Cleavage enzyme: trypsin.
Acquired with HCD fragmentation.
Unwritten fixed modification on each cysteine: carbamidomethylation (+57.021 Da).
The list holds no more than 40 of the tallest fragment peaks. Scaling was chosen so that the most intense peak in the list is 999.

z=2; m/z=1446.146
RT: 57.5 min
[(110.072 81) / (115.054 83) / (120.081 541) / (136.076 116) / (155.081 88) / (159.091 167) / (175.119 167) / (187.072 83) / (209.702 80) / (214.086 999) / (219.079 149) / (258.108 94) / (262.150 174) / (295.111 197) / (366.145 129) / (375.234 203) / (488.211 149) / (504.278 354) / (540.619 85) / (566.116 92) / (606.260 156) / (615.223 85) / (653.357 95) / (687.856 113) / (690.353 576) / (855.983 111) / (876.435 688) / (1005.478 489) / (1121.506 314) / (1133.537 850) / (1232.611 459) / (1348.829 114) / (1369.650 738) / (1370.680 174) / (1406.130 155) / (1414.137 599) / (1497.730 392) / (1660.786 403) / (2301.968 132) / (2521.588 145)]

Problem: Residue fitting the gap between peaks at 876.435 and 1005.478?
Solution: Peak-to-peak difference 129.043; matches glutamate (E), residue mass 129.043.

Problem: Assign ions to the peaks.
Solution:
mz,ion
175.12,y1 +R
262.15,y2 +S
375.23,y3 +L
504.28,y4 +E
690.35,y5 +W
876.44,y6 +W
1005.48,y7 +E
1133.54,y8 +Q
1232.61,y9 +V
1497.73,y11 +QH
1660.79,y12 +Y
295.11,b2 +FM(ox)
366.15,b3 +A
488.21,b5-CH4SO
187.07,GE internal
219.08,M(ox)A internal
258.11,QE internal
110.07,imm H
120.08,imm F
136.08,imm Y
159.09,imm W

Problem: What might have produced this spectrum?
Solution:
1. FM(ox)AGEVSYGSWYQHVQEWWELSR, probability 0.99

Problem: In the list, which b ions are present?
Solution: b2 and b3.

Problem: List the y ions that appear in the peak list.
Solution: y1, y2, y3, y4, y5, y6, y7, y8, y9, y11 and y12.